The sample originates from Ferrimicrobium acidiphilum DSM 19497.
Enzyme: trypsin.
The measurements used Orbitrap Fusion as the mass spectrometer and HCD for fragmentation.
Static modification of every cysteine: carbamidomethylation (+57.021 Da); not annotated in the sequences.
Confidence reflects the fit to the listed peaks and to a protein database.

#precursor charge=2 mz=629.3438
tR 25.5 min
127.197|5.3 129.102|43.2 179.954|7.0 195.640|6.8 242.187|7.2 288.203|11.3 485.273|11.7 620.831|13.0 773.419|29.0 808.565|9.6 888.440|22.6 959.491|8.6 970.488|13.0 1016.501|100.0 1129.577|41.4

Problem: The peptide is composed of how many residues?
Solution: A total of 12 residues.

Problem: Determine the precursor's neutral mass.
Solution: Applying (m/z − 1.00728) × 2 yields 1256.673 Da.

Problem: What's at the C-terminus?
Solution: The residue is arginine (R).

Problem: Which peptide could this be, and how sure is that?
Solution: KIGADGEVAELR - 99%

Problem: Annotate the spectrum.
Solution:
  242.187 b2
  288.203 y2
  485.273 b5
  620.831 precursor-NH3²⁺
  773.419 y7
  888.440 y8
  959.491 y9
  970.488 b10
  1016.501 y10
  1129.577 y11

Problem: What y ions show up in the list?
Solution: y2, y7, y8, y9, y10 and y11.

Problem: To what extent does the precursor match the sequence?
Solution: m/z (calc) = 629.3435; error = +0.5 ppm.

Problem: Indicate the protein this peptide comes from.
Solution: DNA-directed RNA polymerase subunit beta' (rpoC, A0A0D8FX28), residues 646 to 657.

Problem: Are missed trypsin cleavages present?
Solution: missed=1; after K1.